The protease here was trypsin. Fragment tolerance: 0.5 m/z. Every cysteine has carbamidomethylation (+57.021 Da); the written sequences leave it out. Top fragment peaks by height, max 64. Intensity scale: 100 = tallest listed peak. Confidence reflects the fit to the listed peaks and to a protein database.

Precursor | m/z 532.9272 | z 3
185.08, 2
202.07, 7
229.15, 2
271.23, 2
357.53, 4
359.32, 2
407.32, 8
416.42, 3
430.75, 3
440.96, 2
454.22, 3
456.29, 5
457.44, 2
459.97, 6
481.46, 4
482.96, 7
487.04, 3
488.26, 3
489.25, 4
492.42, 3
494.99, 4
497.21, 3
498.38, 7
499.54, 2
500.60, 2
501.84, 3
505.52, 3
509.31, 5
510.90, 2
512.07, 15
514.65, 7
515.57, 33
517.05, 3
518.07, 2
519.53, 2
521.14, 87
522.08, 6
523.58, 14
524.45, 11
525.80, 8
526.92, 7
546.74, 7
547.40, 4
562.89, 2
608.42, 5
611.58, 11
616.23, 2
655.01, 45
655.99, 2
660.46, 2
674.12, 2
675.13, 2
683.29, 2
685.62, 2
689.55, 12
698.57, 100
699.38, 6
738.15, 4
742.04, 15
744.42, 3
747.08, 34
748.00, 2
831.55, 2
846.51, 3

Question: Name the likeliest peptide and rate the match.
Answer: NSSSEMTFEKPALR
Confidence: confident

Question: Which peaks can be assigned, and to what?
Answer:
698.57	y12 2+
655.01	y11 2+
742.04	y13 2+
689.55	y12-H2O 2+
611.58	y10 2+
202.07	b2
456.29	y4
481.46	y8 2+
457.44	y4 isotope

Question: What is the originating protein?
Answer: Uncharacterized protein (A0A8W8K1U8), residues 528 to 541; number of other genes with the same peptide: 1.

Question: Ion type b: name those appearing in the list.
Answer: b2.

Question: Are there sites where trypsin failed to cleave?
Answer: No missed cleavages.

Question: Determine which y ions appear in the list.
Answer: y4, y8, y10, y11, y12 and y13.